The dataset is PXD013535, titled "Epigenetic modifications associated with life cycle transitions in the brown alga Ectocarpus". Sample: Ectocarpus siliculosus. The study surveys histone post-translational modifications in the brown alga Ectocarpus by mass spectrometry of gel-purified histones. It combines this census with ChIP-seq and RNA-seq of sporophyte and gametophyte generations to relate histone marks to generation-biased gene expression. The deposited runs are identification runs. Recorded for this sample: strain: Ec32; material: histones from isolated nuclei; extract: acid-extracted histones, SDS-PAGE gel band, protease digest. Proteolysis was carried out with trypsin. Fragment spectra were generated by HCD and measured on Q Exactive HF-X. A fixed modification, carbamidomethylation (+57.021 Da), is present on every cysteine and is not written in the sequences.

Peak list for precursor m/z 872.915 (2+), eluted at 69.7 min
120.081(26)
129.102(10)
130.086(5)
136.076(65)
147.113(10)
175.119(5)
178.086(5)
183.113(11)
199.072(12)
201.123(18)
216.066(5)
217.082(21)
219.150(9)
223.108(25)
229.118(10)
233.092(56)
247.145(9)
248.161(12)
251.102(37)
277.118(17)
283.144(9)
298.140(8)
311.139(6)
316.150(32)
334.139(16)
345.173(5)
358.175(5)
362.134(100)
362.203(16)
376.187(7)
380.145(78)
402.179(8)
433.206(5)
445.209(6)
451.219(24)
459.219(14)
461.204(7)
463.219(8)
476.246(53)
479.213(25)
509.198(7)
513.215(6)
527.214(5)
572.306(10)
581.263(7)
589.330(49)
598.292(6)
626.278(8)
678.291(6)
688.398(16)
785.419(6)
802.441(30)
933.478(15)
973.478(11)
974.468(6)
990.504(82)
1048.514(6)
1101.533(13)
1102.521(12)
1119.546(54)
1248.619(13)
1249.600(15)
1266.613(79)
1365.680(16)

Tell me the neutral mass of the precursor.
1743.815 Da; that is (m/z − 1.00728) times 2.

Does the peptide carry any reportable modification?
No, none to report.

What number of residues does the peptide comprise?
15 residues in total.

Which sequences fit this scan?
YSEVFEGMNVLNNTK (confidence 0.99)

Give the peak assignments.
147.113 (y1), 248.161 (y2), 362.203 (y3), 476.246 (y4), 589.330 (y5), 688.398 (y6), 802.441 (y7), 933.478 (y8), 990.504 (y9), 1119.546 (y10), 1266.613 (y11), 1365.680 (y12), 251.102 (b2), 380.145 (b3), 479.213 (b4), 626.278 (b5), 129.102 (y1-18), 130.086 (y1-17), 345.173 (y3-17), 459.219 (y4-17), 572.306 (y5-17), 785.419 (y7-17), 973.478 (y9-17), 1101.533 (y10-18), 1102.521 (y10-17), 233.092 (b2-18), 362.134 (b3-18), 461.204 (b4-18), 223.108 (a2), 451.219 (a4), 199.072 (int SE-18), 201.123 (int EV-28), 217.082 (int SE), 219.150 (int VF-28), 229.118 (int EV), 247.145 (int VF), 277.118 (int FE), 298.140 (int SEV-18), 316.150 (int SEV), 334.139 (int FEG), 358.175 (int EVF-18), 376.187 (int EVF), 402.179 (int GMNV), 433.206 (int VFEG), 463.219 (int SEVF), 120.081 (immonium F), 136.076 (immonium Y)

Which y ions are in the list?
y1, y2, y3, y4, y5, y6, y7, y8, y9, y10, y11 and y12.

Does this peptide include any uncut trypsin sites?
There are none.

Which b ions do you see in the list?
b2, b3, b4 and b5.